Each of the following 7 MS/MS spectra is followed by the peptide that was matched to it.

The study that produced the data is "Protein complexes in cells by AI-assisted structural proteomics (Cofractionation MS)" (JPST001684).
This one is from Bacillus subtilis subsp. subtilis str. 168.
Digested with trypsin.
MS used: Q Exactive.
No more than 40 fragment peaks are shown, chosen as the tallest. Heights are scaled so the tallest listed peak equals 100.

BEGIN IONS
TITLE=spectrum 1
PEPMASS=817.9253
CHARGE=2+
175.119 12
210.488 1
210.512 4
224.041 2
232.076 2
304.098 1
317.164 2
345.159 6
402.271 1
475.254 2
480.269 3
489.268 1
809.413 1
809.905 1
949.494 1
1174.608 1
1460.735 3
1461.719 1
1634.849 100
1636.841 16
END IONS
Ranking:
1. C[+71.0371]GIVLESPERPAHR | 0.90
Labelled peaks:
y1 175.119
y4 480.269
y8 949.494
y8++ 475.254
b2 232.076
b3 345.159
b13 1460.735
y10-NH3 1174.608
a3 317.164
precursor-NH3++ 809.413
precursor 1634.849

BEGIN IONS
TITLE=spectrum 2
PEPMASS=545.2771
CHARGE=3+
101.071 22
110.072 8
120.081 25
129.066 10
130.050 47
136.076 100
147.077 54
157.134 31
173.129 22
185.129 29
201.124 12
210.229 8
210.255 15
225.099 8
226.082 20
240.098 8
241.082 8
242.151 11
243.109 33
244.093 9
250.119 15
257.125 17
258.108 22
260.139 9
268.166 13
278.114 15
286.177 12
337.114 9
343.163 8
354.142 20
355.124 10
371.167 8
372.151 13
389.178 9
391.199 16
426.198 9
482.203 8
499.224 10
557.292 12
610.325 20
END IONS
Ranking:
1. IATVGDAVNYIQNQQ | 0.90
Labelled peaks:
y1 147.077
y3 389.178
b2 185.129
b3 286.177
b6 557.292
y1-H2O 129.066
y1-NH3 130.050
y2-H2O 257.125
y2-NH3 258.108
y3-H2O 371.167
y3-NH3 372.151
y4-H2O 499.224
b3-H2O 268.166
b7-H2O 610.325
a2 157.134
int(TV-CO) 173.129
int(TV) 201.124
int(IQ) 242.151
int(QN) 243.109
int(GDA) 244.093
int(NY-CO) 250.119
int(NY) 278.114
int(VGDA) 343.163
int(NYI) 391.199
immonium Q 101.071
immonium Y 136.076

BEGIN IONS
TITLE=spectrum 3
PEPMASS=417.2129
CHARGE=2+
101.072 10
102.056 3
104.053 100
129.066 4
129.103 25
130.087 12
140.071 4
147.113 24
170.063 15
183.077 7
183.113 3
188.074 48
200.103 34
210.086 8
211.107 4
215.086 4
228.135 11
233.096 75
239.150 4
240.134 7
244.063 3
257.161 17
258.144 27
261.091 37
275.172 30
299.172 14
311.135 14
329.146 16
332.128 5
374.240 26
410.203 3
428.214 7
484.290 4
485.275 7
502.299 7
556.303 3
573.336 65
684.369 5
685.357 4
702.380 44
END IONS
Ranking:
1. MEAQVQK | 0.99
Labelled peaks:
y1 147.113
y2 275.172
y3 374.240
y4 502.299
y5 573.336
y6 702.380
b2 261.091
b3 332.128
y1-H2O 129.103
y1-NH3 130.087
y2-H2O 257.161
y2-NH3 258.144
y4-H2O 484.290
y4-NH3 485.275
y6-H2O 684.369
y6-NH3 685.357
a2 233.096
int(AQ) 200.103
int(QV) 228.135
int(AQV) 299.172
int(EAQ-H2O) 311.135
int(EAQ) 329.146
int(EAQV) 428.214
immonium Q 101.072
immonium E 102.056
immonium M 104.053

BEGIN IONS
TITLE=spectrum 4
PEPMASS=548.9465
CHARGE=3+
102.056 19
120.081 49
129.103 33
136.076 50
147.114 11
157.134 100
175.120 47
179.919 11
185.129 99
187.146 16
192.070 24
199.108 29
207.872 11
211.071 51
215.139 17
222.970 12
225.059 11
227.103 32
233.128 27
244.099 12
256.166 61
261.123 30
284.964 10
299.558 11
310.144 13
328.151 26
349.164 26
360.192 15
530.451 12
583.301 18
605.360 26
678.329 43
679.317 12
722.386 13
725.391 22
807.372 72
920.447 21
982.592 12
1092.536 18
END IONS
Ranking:
1. ALAAPETALEESLC[+71.0371]R | 0.90
Labelled peaks:
y1 175.120
y2 349.164
y5 678.329
y6 807.372
y7 920.447
y9 1092.536
b2 185.129
b3 256.166
b8 725.391
a2 157.134
int(PE-CO) 199.108
int(PE) 227.103
int(PET) 328.151
immonium E 102.056

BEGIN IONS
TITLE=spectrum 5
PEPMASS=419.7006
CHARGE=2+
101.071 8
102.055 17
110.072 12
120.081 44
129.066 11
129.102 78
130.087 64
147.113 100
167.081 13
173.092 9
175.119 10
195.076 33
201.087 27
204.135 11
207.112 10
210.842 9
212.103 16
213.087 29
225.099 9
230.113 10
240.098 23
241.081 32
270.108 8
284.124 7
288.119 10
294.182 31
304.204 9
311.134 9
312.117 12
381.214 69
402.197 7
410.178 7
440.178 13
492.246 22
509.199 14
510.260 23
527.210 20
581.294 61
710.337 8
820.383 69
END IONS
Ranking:
1. QEAESFK | 0.99
Labelled peaks:
y1 147.113
y2 294.182
y3 381.214
y4 510.260
y5 581.294
y6 710.337
y1-H2O 129.102
y1-NH3 130.087
y4-H2O 492.246
b2-H2O 240.098
b2-NH3 241.081
b3-H2O 311.134
b3-NH3 312.117
b4-H2O 440.178
b5-H2O 527.210
a1 101.071
a2 230.113
int(EA-CO) 173.092
int(EA) 201.087
int(AES-H2O) 270.108
int(AES) 288.119
immonium E 102.055
immonium F 120.081

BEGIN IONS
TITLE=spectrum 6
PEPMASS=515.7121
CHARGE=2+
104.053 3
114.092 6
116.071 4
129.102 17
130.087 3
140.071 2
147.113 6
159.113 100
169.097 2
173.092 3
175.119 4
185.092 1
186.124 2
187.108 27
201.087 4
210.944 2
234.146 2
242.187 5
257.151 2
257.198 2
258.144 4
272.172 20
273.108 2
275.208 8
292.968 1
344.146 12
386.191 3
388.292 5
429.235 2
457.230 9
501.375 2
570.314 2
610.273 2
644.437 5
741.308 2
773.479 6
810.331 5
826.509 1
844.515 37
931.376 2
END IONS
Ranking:
1. VC[+71.0371]M[+15.9949]MNMSK | 0.85
Labelled peaks:
y1 147.113
y2 234.146
y5 610.273
y1-H2O 129.102
y1-NH3 130.087
immonium M 104.053

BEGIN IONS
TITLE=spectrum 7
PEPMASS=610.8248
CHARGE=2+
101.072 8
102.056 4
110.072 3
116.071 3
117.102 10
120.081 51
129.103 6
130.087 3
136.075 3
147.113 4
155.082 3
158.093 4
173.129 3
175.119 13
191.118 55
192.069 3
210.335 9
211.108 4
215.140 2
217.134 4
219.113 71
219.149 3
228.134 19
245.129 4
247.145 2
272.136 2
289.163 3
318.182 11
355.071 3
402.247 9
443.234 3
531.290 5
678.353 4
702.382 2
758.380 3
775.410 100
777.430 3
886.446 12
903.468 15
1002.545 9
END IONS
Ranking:
1. AFVQPFELNR | 0.99
Labelled peaks:
y1 175.119
y2 289.163
y3 402.247
y4 531.290
y5 678.353
y6 775.410
y7 903.468
y8 1002.545
b2 219.113
b3 318.182
y1-NH3 158.093
y2-NH3 272.136
y6-NH3 758.380
y7-NH3 886.446
y7-H2O++ 443.234
a2 191.118
int(PF-CO) 217.134
int(FV-CO) 219.149
int(VQ) 228.134
int(PF) 245.129
int(FV) 247.145
immonium Q 101.072
immonium E 102.056
immonium F 120.081